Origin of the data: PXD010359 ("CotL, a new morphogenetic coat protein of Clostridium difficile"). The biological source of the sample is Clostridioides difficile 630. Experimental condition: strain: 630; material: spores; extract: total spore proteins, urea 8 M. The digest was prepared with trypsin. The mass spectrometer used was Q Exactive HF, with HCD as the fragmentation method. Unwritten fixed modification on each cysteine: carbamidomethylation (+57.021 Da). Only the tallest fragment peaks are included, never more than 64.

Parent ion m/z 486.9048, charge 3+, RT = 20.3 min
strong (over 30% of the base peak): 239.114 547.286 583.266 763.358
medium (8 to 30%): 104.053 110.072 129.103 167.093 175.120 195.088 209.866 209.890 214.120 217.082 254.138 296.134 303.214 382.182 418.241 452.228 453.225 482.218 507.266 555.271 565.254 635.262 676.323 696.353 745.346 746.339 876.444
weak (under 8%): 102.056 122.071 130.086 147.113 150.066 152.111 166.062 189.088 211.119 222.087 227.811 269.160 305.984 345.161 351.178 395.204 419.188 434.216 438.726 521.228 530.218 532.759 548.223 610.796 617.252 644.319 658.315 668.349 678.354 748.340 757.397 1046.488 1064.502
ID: THGVGMISEEDRK
Estimated probability: 99%
Mods: none | Chemical formula: C59H99N19O22S | Error: -0.5 ppm | Matched intensity: 80% | Cleavages seen: 12 of 12 | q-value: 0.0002 | Protein: Methionine aminopeptidase (map1, Q18CI4) | Residues: 109-121 | Protein's organism: Clostridioides difficile | Precursor neutral mass: 1457.693 Da
Assigned peaks: [(102.056, "immonium E"), (104.053, "immonium M"), (110.072, "immonium H"), (129.103, "y1-H2O"), (130.086, "y1-NH3"), (147.113, "y1"), (152.111, "y2++"), (167.093, "int HG-CO"), (189.088, "int SE-CO"), (195.088, "int HG"), (211.119, "a2"), (214.120, "int GVG"), (217.082, "int SE"), (239.114, "b2"), (296.134, "b3"), (303.214, "y2"), (345.161, "int GVGM"), (351.178, "int HGVG"), (382.182, "y6++"), (395.204, "b4"), (418.241, "y3"), (434.216, "b5-H2O"), (438.726, "y7++"), (452.228, "b5"), (453.225, "y12+++"), (530.218, "int EEDR"), (532.759, "y9++"), (547.286, "y4"), (555.271, "a6"), (565.254, "b6-H2O"), (583.266, "b6"), (610.796, "y11++"), (658.315, "y5-H2O"), (676.323, "y5"), (696.353, "b7"), (745.346, "y6-H2O"), (746.339, "y6-NH3"), (763.358, "y6"), (876.444, "y7"), (1046.488, "y9-H2O"), (1064.502, "y9")]